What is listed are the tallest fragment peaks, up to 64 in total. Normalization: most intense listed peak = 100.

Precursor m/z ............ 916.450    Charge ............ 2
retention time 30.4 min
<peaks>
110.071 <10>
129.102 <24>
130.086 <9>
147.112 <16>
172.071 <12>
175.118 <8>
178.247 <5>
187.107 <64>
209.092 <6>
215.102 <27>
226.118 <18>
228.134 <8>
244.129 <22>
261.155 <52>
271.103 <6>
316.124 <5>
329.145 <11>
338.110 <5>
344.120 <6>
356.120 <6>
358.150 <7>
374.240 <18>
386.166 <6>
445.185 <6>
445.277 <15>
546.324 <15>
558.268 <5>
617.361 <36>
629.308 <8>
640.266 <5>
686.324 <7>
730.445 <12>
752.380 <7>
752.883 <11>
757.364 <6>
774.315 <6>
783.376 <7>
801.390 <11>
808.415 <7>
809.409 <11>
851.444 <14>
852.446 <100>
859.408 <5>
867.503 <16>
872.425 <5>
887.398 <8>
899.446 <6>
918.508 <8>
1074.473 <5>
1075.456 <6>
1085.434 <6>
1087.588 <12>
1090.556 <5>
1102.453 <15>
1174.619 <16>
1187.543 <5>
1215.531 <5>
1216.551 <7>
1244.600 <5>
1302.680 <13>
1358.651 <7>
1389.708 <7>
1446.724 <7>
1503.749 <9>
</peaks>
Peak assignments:
  147.112 y1+ +K
  261.155 y2+ +N
  374.240 y3+ +L
  445.277 y4+ +A
  546.324 y5+ +T
  617.361 y6+ +A
  730.445 y7+ +I
  867.503 y8+ +H
  1087.588 y10+ +GY
  1174.619 y11+ +S
  1302.680 y13+ +GA
  1389.708 y14+ +S
  1446.724 y15+ +G
  1503.749 y16+ +G
  752.380 y16++
  809.409 y17++ +N
  215.102 b2+ +DV
  329.145 b3+ +N
  386.166 b4+ +G
  1102.453 b12+
  1215.531 b13+ +I
  129.102 y1-H2O+
  130.086 y1-NH3+
  244.129 y2-NH3+
  640.266 b8-H2O+
  1085.434 b12-NH3+
  187.107 a2+
  1187.543 a13+
  172.071 NG internal
  228.134 LN internal
  316.124 NGGS internal
  358.150 GYH internal
  445.185 SGYH internal
  110.071 immonium H
  752.883 y16++ isotope
ID: DVNGGSGASGYHIATALNK
Match confidence: 99%
Molecular formula: C77H122N24O28; Matched intensity: 63%; Backbone bonds with an ion: 15 of 18; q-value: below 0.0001; Measured neutral mass: 1830.885 Da; Order not shown by the fragments: D1-V2, G7-A8, G10-Y11

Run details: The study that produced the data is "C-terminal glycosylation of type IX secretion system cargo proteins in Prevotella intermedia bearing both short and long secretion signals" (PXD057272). The biological source of the sample is Prevotella intermedia ATCC 25611 = DSM 20706. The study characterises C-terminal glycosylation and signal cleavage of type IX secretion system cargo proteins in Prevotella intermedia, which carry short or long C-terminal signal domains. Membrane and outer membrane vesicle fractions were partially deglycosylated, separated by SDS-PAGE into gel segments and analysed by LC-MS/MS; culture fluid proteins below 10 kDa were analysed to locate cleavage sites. The digest was prepared with trypsin. The mass spectrometer was Orbitrap Fusion Lumos.